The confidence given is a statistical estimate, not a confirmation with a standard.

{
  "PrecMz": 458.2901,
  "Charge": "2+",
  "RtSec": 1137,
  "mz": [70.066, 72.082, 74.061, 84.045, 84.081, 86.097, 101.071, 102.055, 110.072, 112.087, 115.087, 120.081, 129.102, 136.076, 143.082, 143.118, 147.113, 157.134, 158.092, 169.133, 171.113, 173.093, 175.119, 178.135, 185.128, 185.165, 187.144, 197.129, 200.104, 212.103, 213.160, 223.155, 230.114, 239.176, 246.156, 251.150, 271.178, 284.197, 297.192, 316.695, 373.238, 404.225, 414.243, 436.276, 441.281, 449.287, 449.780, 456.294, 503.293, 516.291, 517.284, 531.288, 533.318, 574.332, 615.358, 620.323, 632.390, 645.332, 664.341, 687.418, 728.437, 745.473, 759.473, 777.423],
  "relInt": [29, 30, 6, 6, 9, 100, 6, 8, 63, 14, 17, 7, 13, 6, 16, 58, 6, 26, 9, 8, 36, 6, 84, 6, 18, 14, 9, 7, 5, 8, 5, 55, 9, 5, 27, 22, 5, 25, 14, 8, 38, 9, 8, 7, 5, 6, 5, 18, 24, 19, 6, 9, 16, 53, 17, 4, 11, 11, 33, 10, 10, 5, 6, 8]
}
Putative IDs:
1. GILVTTRR: very high
Elemental formula: C39H74N14O11 | Precursor mass error: -0.5 ppm | Bond coverage: 4 of 7 | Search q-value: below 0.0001 | Order not shown by the fragments: G1-I2, T5-R7
Peaks accounted for: 72.082 -> immonium V; 74.061 -> immonium T; 86.097 -> immonium L/I; 112.087 -> immonium R-NH3; 143.118 -> a2+; 158.092 -> y1-NH3+; 171.113 -> b2+; 175.119 -> y1+; 185.165 -> internal LV-CO; 213.160 -> internal LV; 284.197 -> b3+; 316.695 -> y5++; 373.238 -> y6++; 449.287 -> prec-H2O++; 449.780 -> prec-NH3++; 516.291 -> y4-NH3+; 533.318 -> y4+; 615.358 -> y5-NH3+; 632.390 -> y5+; 728.437 -> y6-NH3+; 745.473 -> y6+
Further peaks fit a co-eluting peptide: AGTIAVQTR [z=2] - 230.114 -> b3+; 404.225 -> y3+; 503.293 -> y4+; 574.332 -> y5+; 687.418 -> y6+

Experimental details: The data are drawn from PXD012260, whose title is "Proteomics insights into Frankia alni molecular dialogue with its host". The sample was prepared from Frankia alni ACN14a. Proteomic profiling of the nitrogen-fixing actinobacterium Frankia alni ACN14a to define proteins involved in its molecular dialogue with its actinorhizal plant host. Recorded for this sample: strain: ACN14a. Peptides were generated by digestion with trypsin. The peptides were measured on Q Exactive.